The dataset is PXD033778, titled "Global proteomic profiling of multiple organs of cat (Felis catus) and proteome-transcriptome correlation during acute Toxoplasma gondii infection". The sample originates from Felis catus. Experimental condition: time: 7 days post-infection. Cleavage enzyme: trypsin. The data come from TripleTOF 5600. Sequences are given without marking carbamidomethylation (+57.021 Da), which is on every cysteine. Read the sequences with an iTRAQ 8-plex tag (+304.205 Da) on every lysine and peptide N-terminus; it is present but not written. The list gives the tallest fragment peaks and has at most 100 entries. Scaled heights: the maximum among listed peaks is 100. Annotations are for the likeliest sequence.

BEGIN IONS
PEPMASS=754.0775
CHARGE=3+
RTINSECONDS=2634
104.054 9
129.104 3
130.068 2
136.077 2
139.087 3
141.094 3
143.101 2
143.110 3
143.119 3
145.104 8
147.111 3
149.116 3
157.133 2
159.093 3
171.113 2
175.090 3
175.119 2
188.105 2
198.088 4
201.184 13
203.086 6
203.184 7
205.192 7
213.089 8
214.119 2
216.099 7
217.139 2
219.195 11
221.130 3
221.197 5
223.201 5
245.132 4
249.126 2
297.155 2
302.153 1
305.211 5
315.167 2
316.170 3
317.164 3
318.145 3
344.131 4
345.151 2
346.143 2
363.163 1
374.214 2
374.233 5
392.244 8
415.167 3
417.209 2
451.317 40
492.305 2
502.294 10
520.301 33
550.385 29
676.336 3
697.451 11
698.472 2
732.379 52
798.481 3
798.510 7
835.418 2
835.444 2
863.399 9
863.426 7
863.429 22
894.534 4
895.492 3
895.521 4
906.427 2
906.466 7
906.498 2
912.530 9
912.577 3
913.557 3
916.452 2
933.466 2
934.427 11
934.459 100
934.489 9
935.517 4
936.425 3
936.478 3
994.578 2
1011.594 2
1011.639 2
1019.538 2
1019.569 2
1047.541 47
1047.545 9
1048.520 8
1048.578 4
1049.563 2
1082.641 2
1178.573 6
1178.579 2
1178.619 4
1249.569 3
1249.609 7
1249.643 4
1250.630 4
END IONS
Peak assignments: 451.317 = y1, 550.385 = y2, 697.451 = y3, 798.510 = y4, 912.530 = y5, 1011.594 = y6, 1082.641 = y7, 392.244 = b1, 520.301 = b2, 732.379 = b4, 863.426 = b5, 934.459 = b6, 1047.545 = b7, 1178.579 = b8, 1249.609 = b9, 894.534 = y5-H2O, 895.521 = y5-NH3, 994.578 = y6-NH3, 502.294 = b2-H2O, 916.452 = b6-H2O, 492.305 = a2, 906.466 = a6, 143.119 = int AV-CO, 171.113 = int AV, 175.090 = int MA-CO, 203.086 = int MA, 214.119 = int VN, 245.132 = int IM, 297.155 = int VNT-H2O, 302.153 = int MAV, 315.167 = int VNT, 316.170 = int MAI, 363.163 = int NTF, 104.054 = immonium M, 305.211 = whole tag
Likeliest peptide: SQPDMAIMAVNTFVK
Assignment confidence: secure, 99%
Modifications: only the fixed ones; Monoisotopic mass: 2259.2217 Da; Precursor mass error: -4.9 ppm; Matched intensity: 56%; Cleavages seen: 13 of 14; Organism: Felis catus; Observed mass: 2259.211 Da; Residues whose order the peaks leave open: P3-D4